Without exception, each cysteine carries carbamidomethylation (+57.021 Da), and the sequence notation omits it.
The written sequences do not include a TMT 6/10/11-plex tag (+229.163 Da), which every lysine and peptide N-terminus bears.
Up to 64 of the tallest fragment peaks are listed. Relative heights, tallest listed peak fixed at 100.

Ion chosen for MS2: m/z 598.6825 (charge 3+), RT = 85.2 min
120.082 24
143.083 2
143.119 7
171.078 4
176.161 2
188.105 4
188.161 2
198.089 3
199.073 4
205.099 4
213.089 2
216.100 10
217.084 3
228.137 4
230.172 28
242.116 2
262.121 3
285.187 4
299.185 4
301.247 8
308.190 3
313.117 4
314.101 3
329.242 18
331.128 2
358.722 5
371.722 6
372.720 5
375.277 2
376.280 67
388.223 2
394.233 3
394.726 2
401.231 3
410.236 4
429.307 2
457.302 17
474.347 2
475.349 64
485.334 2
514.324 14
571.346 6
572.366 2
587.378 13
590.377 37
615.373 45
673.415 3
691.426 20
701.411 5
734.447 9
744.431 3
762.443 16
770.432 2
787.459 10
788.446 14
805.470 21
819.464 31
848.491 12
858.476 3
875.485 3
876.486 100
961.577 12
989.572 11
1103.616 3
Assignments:
376.280  y(1)+ +K
475.349  y(2)+ +V
590.377  y(3)+ +D
691.426  y(4)+ +T
805.470  y(5)+ +N
329.242  b(1)+ +V
457.302  b(2)+ +Q
514.324  b(3)+ +G
615.373  b(4)+ +T
762.443  b(5)+ +F
819.464  b(6)+ +G
876.486  b(7)+ +G
989.572  b(8)+ +I
1103.616  b(9)+ +N
572.366  y(3)-H2O+
673.415  y(4)-H2O+
787.459  y(5)-H2O+
788.446  y(5)-NH3+
394.233  y(5)-H2O++
394.726  y(5)-NH3++
744.431  b(5)-H2O+
858.476  b(7)-H2O+
301.247  a(1)+
429.307  a(2)+
587.378  a(4)+
734.447  a(5)+
848.491  a(7)+
961.577  a(8)+
188.105  internal NT-CO
198.089  internal NT-H2O
199.073  internal TD-H2O
205.099  internal FG
216.100  internal NT
217.084  internal TD
228.137  internal IN
262.121  internal FGG
313.117  internal NTD-H2O
331.128  internal NTD
120.082  imm F
230.172  intact tag
Best match: VQGTFGGINTDVK
Posterior probability: 0.99
Not ruled out: none in contention
Modified residues: only the fixed ones; Error: +9.3 ppm; Share of listed intensity explained: 89%; Bonds covered: 12 of 12; Protein: Urocanate reductase (Dhaf_3960, B8FSI5); Taxon: Desulfitobacterium hafniense; Order not fixed by the main ion series: none

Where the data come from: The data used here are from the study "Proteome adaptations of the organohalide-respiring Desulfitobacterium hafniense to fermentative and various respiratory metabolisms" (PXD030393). The sample was obtained from Desulfitobacterium hafniense DCB-2. Experimental condition: strain: DCB-2; material: cells; extract: OFF-Gel peptide fraction; fraction: 06. Protein cleavage by trypsin. Instrument: Orbitrap Fusion Lumos, HCD.